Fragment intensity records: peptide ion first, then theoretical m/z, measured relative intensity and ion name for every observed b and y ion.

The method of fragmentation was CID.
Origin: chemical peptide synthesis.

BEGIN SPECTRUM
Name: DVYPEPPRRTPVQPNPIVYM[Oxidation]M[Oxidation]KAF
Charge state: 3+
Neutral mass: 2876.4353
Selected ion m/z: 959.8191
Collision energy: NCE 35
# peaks
330.148 1% = y5²⁺
365.218 2% = y3
378.166 1% = b3
475.219 1% = b4
512.254 2% = y4
555.788 1% = b9²⁺
566.282 1% = y9²⁺
604.261 2% = b5
606.312 2% = b10²⁺
623.304 1% = y10²⁺
654.838 1% = b11²⁺
659.289 3% = y5
701.314 1% = b6
704.373 7% = b12²⁺
768.402 9% = b13²⁺
785.394 1% = y13²⁺
798.367 1% = b7
816.928 2% = b14²⁺
822.352 9% = y6
884.444 61% = y15²⁺
922.476 15% = b16²⁺
979.018 33% = b17²⁺
1028.552 100% = b18²⁺
1034.505 1% = y8
1110.084 49% = b19²⁺
1110.569 49% = b9
1131.558 3% = y9
1183.602 44% = b20²⁺
1202.119 3% = y20²⁺
1211.617 7% = b10
1245.601 1% = y10
1250.646 4% = y21²⁺
1308.670 1% = b11
1321.167 3% = b22²⁺
1332.177 2% = y22²⁺
1342.653 1% = y11
1356.685 1% = b23²⁺
1407.738 1% = b12
1470.712 1% = y12
1569.780 1% = y13
1666.833 1% = y14
1767.881 1% = y15
1923.982 1% = y16
END SPECTRUM

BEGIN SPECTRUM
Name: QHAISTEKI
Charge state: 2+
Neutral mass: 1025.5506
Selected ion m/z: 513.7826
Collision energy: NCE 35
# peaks
260.197 19% = y2
266.125 10% = b2
269.143 1% = b5²⁺
337.162 8% = b3
345.705 1% = y6²⁺
381.224 1% = y7²⁺
384.188 3% = b7²⁺
389.239 9% = y3
448.235 54% = b8²⁺
449.753 24% = y8²⁺
450.246 24% = b4
490.287 23% = y4
537.278 3% = b5
577.319 100% = y5
638.326 2% = b6
690.403 30% = y6
761.440 74% = y7
767.368 22% = b7
895.463 5% = b8
898.499 2% = y8
END SPECTRUM

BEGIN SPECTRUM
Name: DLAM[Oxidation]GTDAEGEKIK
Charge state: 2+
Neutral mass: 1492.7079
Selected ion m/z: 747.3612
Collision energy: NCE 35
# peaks
229.118 9% = b2
260.197 6% = y2
300.155 15% = b3
388.292 15% = y3
445.235 1% = y8²⁺
447.191 11% = b4
495.759 2% = y9²⁺
504.212 3% = b5
517.334 4% = y4
524.269 8% = y10²⁺
574.356 42% = y5
597.787 55% = y11²⁺
605.260 5% = b6
617.766 1% = b12²⁺
633.306 69% = y12²⁺
674.308 4% = b13²⁺
703.398 23% = y6
720.287 20% = b7
774.436 82% = y7
791.324 4% = b8
889.463 43% = y8
920.367 9% = b9
977.388 1% = b10
990.510 23% = y9
1047.532 100% = y10
1106.431 9% = b11
1194.567 21% = y11
1234.526 5% = b12
1265.604 10% = y12
1347.610 19% = b13
1378.688 1% = y13
END SPECTRUM

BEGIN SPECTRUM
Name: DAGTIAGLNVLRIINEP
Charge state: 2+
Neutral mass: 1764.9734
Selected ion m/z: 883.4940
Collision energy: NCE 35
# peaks
345.140 1% = b4
359.156 11% = y3
458.225 1% = b5
472.240 4% = y4
529.262 2% = b6
585.324 8% = y5
586.283 3% = b7
591.336 17% = b12²⁺
619.367 1% = y11²⁺
647.878 17% = b13²⁺
699.367 2% = b8
704.420 25% = b14²⁺
711.427 1% = y13²⁺
741.425 15% = y6
761.441 14% = b15²⁺
761.951 14% = y14²⁺
790.462 1% = y15²⁺
813.410 2% = b9
825.962 100% = b16²⁺
825.981 100% = y16²⁺
854.509 7% = y7
912.479 5% = b10
953.578 3% = y8
1025.563 9% = b11
1067.621 6% = y9
1180.705 2% = y10
1181.664 33% = b12
1237.726 4% = y11
1294.748 21% = b13
1308.763 4% = y12
1407.832 55% = b14
1421.848 1% = y13
1521.875 11% = b15
1522.895 7% = y14
1650.917 1% = b16
1650.954 1% = y16
END SPECTRUM

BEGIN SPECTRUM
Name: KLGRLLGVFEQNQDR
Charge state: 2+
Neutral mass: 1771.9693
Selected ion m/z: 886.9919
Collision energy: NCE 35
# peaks
290.146 5% = y2
299.208 1% = b3
418.204 6% = y3
419.287 2% = b8²⁺
455.309 27% = b4
492.821 7% = b9²⁺
518.246 3% = y8²⁺
532.247 18% = y4
557.343 3% = b10²⁺
568.393 16% = b5
603.299 10% = y10²⁺
621.372 7% = b11²⁺
660.306 100% = y5
678.393 16% = b12²⁺
681.477 32% = b6
737.892 25% = y12²⁺
738.498 25% = b7
742.423 15% = b13²⁺
766.402 28% = y13²⁺
789.349 23% = y6
822.944 84% = y14²⁺
837.567 44% = b8
END SPECTRUM

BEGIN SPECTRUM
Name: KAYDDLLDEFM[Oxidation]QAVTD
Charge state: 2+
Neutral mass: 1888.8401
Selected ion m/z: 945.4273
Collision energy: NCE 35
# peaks
334.161 3% = y3
363.203 2% = b3
405.198 2% = y4
478.230 6% = b4
532.251 1% = b9²⁺
533.257 4% = y5
593.257 13% = b5
679.303 2% = b11²⁺
680.292 7% = y6
706.341 21% = b6
743.332 4% = b12²⁺
778.851 49% = b13²⁺
819.425 70% = b7
827.360 12% = y7
828.385 100% = b14²⁺
878.909 56% = b15²⁺
934.452 15% = b8
956.403 2% = y8
1063.494 30% = b9
1071.430 14% = y9
1184.514 9% = y10
1210.563 18% = b10
1297.598 3% = y11
1357.598 12% = b11
1412.625 2% = y12
1485.657 9% = b12
1527.652 10% = y13
1556.694 17% = b13
1655.762 12% = b14
1690.715 1% = y14
1756.810 1% = b15
1761.752 1% = y15
END SPECTRUM

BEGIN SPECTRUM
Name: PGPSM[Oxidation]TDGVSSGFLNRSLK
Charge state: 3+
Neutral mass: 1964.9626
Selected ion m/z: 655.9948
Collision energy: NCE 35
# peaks
252.134 1% = b3
252.169 1% = y4²⁺
260.197 5% = y2
309.190 4% = y5²⁺
339.166 7% = b4
347.229 6% = y3
365.732 8% = y6²⁺
439.266 10% = y7²⁺
467.777 26% = y8²⁺
486.202 10% = b5
503.330 10% = y4
511.293 28% = y9²⁺
554.809 41% = y10²⁺
587.249 7% = b6
617.373 56% = y5
632.854 95% = y12²⁺
690.367 25% = y13²⁺
702.276 43% = b7
730.457 43% = y6
740.891 82% = y14²⁺
759.298 22% = b8
810.378 23% = b16²⁺
814.409 41% = y15²⁺
853.894 45% = b17²⁺
858.366 100% = b9
877.525 19% = y7
910.436 68% = b18²⁺
934.962 77% = y18²⁺
945.398 7% = b10
1021.579 11% = y9
1032.430 2% = b11
1089.452 13% = b12
1108.611 15% = y10
1207.679 1% = y11
1236.520 6% = b13
1264.701 7% = y12
1349.604 1% = b14
1379.728 1% = y13
1463.647 1% = b15
1480.775 1% = y14
END SPECTRUM